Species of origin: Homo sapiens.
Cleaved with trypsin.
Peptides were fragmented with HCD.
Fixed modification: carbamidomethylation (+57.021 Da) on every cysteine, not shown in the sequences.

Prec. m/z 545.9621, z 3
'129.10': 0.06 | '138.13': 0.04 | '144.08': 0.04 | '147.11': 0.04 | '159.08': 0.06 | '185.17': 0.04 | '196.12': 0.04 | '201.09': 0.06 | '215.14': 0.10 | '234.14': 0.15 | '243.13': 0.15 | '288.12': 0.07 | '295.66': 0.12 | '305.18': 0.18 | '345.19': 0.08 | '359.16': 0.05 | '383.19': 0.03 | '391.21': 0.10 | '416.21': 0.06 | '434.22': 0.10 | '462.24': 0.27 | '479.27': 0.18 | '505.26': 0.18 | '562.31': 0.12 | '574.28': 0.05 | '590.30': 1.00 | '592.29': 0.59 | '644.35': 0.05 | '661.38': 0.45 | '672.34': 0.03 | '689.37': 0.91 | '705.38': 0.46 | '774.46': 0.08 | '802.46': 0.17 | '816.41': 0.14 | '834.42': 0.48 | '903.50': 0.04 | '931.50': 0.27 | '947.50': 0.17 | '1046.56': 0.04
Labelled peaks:
- 147.11: y1
- 234.14: y2
- 305.18: y3
- 505.26: y5
- 592.29: y6
- 705.38: y7
- 834.42: y8
- 947.50: y9
- 1046.56: y10
- 391.21: b3
- 462.24: b4
- 590.30: b5
- 295.66: b5^2
- 689.37: b6
- 345.19: b6^2
- 802.46: b7
- 931.50: b8
- 129.10: y1-H2O
- 416.21: y4-H2O
- 574.28: y6-H2O
- 816.41: y8-H2O
- 672.34: b6-NH3
- 562.31: a5
- 661.38: a6
- 774.46: a7
- 903.50: a8
- 159.08: internal SA
- 201.09: internal AE
- 215.14: internal LE-CO
- 243.13: internal LE
- 288.12: internal SAE
- 359.16: internal SAEA
Best candidate: RSFAQVLELSAEASK (0.99)
Modified residues: none; Molecular formula: C71H118N20O24; Theoretical neutral mass: 1634.8628 Da; Precursor error: +1.0 ppm; From protein: HAUS augmin-like complex subunit 8 (HAUS8, Q9BT25); Position in protein: 310-324; Order taken from the database: R1-F3, A11-E12